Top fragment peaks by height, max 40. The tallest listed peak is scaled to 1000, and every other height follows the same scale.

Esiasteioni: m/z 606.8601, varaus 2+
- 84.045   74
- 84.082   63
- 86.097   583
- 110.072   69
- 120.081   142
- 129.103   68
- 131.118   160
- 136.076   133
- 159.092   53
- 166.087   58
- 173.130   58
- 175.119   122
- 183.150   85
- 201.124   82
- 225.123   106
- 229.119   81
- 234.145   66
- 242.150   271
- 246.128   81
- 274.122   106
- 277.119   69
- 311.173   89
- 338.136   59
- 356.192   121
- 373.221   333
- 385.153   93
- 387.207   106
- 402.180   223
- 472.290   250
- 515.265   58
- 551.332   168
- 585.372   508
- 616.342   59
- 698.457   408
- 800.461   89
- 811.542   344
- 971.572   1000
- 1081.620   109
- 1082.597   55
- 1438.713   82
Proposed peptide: IQC[+57.0215]LILVPTR - 0.99
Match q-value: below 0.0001
Neutral mass: 1211.706 Da
Stretches of unproven order: I1-Q2, P8-T9
Peaks accounted for:
y1	175.119
y3	373.221
y4	472.290
y5	585.372
y6	698.457
y7	811.542
y8	971.572
b2	242.150
b3	402.180
b4	515.265
y3-NH3	356.192
y9-H2O	1081.620
y9-NH3	1082.597
b2-NH3	225.123
b3-NH3	385.153
int. C[+57.0215]L-CO	246.128
int. C[+57.0215]L	274.122
int. C[+57.0215]LI	387.207
imm Q-NH3	84.045
imm L/I	86.097

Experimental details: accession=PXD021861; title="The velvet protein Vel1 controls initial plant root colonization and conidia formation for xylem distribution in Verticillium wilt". Sample organism: Verticillium dahliae JR2. Conditions of this sample: strain: JR2; material: mycelium; medium: potato dextrose medium; time: 72 h growth; extract: GFP-Trap affinity pull-down. Digested with trypsin. Data acquired on Q Exactive HF. Fragment m/z values are singly charged equivalents where a charge could be assigned, and as recorded otherwise.